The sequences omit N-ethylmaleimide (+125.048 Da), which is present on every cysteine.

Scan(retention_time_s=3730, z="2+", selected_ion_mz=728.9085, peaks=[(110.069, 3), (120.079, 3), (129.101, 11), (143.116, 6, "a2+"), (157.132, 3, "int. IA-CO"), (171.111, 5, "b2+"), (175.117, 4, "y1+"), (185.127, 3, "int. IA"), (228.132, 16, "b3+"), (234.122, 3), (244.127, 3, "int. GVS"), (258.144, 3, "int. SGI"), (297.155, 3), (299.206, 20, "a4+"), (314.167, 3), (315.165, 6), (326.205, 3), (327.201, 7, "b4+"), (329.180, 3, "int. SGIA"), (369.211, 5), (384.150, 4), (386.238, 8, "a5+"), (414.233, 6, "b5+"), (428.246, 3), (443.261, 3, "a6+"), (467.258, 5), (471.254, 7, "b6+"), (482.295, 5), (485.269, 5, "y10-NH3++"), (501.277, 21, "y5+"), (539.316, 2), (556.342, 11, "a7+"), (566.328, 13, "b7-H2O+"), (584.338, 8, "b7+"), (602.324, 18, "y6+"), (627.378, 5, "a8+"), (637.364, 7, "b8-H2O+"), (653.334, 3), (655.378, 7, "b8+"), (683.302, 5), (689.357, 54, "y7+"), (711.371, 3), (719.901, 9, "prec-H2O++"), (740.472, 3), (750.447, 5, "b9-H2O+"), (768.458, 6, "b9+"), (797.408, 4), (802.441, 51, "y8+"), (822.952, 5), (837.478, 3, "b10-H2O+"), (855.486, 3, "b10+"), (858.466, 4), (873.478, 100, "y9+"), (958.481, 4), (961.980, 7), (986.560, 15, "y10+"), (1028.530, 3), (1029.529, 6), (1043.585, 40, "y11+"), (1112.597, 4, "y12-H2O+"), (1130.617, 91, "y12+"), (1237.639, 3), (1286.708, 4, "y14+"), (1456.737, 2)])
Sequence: GLGVSGIALSTPAASR (firm)
Molecular formula: C62H109N19O21; Calculated mass: 1455.8045 Da; Mass error: -1.4 ppm; Matched intensity: 84%; Stretches of unproven order: G1-L2, P12-S15

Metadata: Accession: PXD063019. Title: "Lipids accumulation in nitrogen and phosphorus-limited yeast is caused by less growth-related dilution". The study's record names Yarrowia lipolytica and Rhodotorula toruloides. The sample: strain: IFO0880; material: cells; method: label-free data-dependent acquisition, Orbitrap Fusion Lumos. Enzyme: trypsin. Tandem mass spectra were obtained by HCD.